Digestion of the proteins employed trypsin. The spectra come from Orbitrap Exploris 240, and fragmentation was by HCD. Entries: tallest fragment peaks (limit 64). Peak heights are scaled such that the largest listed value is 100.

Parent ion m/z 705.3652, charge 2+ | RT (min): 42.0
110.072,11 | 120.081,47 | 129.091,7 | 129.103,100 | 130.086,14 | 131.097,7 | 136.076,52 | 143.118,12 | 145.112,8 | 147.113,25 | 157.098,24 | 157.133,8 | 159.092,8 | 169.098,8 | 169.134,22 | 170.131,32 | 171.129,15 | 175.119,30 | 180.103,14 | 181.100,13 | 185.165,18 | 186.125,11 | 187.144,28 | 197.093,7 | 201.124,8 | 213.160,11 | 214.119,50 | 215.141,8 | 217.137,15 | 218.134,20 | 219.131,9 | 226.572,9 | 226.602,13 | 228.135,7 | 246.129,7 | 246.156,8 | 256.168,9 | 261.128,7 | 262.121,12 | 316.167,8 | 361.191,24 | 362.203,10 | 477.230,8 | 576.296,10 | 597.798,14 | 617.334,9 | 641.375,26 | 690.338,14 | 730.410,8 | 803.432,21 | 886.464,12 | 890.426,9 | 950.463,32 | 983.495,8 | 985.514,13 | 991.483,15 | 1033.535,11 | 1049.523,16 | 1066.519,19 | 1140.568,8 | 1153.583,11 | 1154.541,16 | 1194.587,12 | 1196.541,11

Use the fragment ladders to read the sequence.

Precursor (2+) at m/z 705.3652: neutral mass 1408.716 Da.

y series from the C-terminal end, starting value H2O + H+ (19.018):
y1 147.113: +128.095 = K
y3 362.203: +215.090 = a gap consistent with N + T, or Q + S
y4 477.230: +115.027 = D
y5 576.296: +99.066 = V
y6 690.338: +114.042 = N
y7 803.432: +113.094 = L/I
y8 950.463: +147.031 = M(+15.99)
y9 1049.523: +99.060 = V
From the final y ion to the whole peptide (MH+): 360.20 = a stretch that the mass alone does not identify

b-ion series, N-terminus onward, starting at 1.007 (a proton):
b2 214.119: +213.112 = a gap consistent with G + R, or N + V
b3 361.191: +147.072 = F

That gives {213.112}FVM(+15.99)LNVD{215.090}K; these steps do not settle the rest. Any L could be I.

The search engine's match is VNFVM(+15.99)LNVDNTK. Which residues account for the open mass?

213.112 Da is VN, whose residues add up to 213.111.
215.090 Da is NT, whose residues add up to 215.091.
The whole peptide comes to 1408.702 Da, against 1408.716 measured.

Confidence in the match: 99%
Assignments:
y1-H2O: 129.103
b2: 214.119
immonium F: 120.081
y8: 950.463
y1: 147.113
b3: 361.191
y7: 803.432
y9: 1049.523
y6: 690.338
y1-NH3: 130.086
y8-CH4SO: 886.464
a2: 186.125
y5: 576.296
y3: 362.203
y4: 477.230
b2-NH3: 197.093